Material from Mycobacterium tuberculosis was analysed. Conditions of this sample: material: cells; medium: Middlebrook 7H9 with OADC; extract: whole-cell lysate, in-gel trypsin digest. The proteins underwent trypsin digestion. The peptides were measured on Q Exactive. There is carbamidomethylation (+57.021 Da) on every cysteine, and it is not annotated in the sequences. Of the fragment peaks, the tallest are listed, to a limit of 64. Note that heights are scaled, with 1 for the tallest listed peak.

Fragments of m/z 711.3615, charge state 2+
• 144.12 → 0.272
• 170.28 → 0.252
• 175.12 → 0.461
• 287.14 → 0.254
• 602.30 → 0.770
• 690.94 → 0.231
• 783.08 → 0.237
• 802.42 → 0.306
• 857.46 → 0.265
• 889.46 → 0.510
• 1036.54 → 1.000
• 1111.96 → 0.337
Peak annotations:
| m/z | ion |
|---|---|
| 175.12 | y_1 |
| 602.30 | y_5 |
| 802.42 | y_7 |
| 889.46 | y_8 |
| 1036.54 | y_9 |
| 287.14 | b_4 |
Call: ASAGVFSSIPSGWR
Confidence: 0.90
Modifications: none
Matched intensity: 67%
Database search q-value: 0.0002
Order not fixed by the main ion series: A1-G4, S8-I9, P10-W13